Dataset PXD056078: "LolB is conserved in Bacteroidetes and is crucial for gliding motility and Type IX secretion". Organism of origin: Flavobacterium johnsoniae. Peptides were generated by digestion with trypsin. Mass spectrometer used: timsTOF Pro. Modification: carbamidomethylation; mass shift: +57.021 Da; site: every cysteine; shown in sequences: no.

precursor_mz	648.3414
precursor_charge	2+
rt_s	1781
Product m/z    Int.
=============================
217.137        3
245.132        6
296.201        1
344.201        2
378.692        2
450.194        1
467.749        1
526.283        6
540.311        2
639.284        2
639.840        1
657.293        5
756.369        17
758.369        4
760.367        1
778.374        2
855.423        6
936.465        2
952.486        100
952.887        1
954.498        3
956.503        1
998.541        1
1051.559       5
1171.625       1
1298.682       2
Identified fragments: 217.137 (a2), 245.132 (b2), 344.201 (b3), 378.692 (y6^2), 467.749 (y8-H2O^2), 526.283 (y9^2), 540.311 (b5), 639.284 (y5-H2O), 639.840 (prec-NH3^2), 657.293 (y5), 756.369 (y6), 855.423 (y7), 952.486 (y8), 1051.559 (y9)
Sequence: MLVPVVEESHR
Probability correct: 99%
Mods: none
Chemical formula: C56H94N16O17S
Calculated mass: 1294.6704 Da
Precursor mass error: -1.6 ppm
Matched intensity: 89%
Cleavages seen: 5 of 10
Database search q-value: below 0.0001
From protein: Transporter, CPA2 family (SAMN05444388_11199, A0A1M5TER6)
Location: 535-545
Measured neutral mass: 1294.668 Da
Stretches of unproven order: M1-L2, E7-R11